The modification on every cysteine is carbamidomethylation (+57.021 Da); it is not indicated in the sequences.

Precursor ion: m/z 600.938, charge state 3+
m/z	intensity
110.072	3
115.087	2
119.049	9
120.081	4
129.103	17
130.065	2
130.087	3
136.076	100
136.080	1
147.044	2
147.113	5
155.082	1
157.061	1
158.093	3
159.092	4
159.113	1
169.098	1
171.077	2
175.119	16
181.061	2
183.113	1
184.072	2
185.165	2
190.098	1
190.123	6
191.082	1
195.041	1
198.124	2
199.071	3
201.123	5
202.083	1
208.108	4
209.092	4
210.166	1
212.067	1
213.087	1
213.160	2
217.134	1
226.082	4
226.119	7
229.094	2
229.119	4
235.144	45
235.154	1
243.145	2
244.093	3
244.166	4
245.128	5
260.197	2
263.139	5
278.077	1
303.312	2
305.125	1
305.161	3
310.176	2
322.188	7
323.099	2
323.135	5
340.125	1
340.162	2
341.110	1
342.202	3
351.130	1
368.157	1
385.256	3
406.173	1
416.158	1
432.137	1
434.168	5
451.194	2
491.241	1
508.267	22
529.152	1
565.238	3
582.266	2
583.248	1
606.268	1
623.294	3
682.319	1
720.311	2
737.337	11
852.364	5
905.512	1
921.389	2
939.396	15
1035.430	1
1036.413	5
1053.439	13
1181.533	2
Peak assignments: 175.119 (y(1) +R), 322.188 (y(2) +F), 508.267 (y(3) +W), 623.294 (y(4) +D), 737.337 (y(5) +N), 852.364 (y(6) +D), 939.396 (y(7) +S), 1053.439 (y(8) +N), 1181.533 (y(9) +K), 263.139 (b(2) +YV), 158.093 (y(1)-NH3), 305.161 (y(2)-NH3), 491.241 (y(3)-NH3), 606.268 (y(4)-NH3), 720.311 (y(5)-NH3), 921.389 (y(7)-H2O), 1035.430 (y(8)-H2O), 1036.413 (y(8)-NH3), 582.266 (y(9)-H2O^2+), 245.128 (b(2)-H2O), 235.144 (a(2)), 184.072 (internal NS-H2O), 201.123 (internal VE-CO), 202.083 (internal NS), 226.082 (internal EN-H2O), 229.094 (internal NN), 229.119 (internal VE), 243.145 (internal NK), 244.093 (internal EN), 416.158 (internal NDW), 432.137 (internal SDND), 120.081 (imm. F), 136.076 (imm. Y), 159.092 (imm. W)
Leading candidate: YVENNKNSDNDWFR
Match confidence: almost certain, 99%
Alternatives: nothing close
Mods: none
Molecular formula: C78H109N23O27
Calculated mass: 1799.7863 Da
Matched intensity: 68%
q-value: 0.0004
Protein match: Ubiquitin-fold modifier-conjugating enzyme 1 (Ufc1, Q9CR09)
Precursor neutral mass: 1799.792 Da
Residues the ladder does not order: Y1-V2, E3-N5

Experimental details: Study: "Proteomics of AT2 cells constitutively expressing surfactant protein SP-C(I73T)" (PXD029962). Sample species: Mus musculus. The sample: strain: C57BL/6J; material: isolated lung alveolar type 2 cells; genotype: wild type (WT/CreERT). Digestion was done with trypsin. Fragmentation was carried out by HCD, with Q Exactive HF as the instrument.